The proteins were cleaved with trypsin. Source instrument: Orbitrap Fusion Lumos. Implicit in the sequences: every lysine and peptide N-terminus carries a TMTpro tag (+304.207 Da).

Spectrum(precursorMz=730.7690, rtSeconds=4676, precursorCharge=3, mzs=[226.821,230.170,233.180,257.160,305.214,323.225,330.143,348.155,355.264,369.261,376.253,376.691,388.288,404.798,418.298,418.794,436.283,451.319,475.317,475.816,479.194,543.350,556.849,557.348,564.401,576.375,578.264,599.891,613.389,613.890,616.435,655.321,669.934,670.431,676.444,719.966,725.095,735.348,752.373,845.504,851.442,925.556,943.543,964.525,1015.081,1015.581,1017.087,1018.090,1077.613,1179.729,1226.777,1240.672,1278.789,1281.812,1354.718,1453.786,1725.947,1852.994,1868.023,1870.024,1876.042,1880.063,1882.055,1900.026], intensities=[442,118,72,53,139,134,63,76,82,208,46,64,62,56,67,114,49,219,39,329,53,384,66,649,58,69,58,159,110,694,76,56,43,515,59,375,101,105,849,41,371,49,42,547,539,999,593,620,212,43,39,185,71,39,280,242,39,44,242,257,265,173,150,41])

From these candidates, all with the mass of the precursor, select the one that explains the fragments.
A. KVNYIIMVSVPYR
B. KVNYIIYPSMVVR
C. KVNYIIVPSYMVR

C. Matched fragment ions of the b and y series: 13 for A, 13 for B and 17 for C.

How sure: confident, 99%
Identified fragments:
- 257.16: y2-NH3
- 305.21: whole tag
- 330.14: internal PSY-H2O
- 348.16: internal PSY
- 369.26: b1++
- 376.69: y6++
- 418.79: b2++
- 475.82: b3++
- 479.19: internal PSYM
- 557.35: b4++
- 578.26: internal PSYMV
- 613.89: b5++
- 655.32: y5
- 670.43: b6++
- 719.97: b7++
- 725.10: prec-NH3+++
- 735.35: y6-NH3
- 752.37: y6
- 851.44: y7
- 964.53: y8
- 1077.61: y9
- 1226.78: b5
- 1240.67: y10
- 1354.72: y11
- 1453.79: y12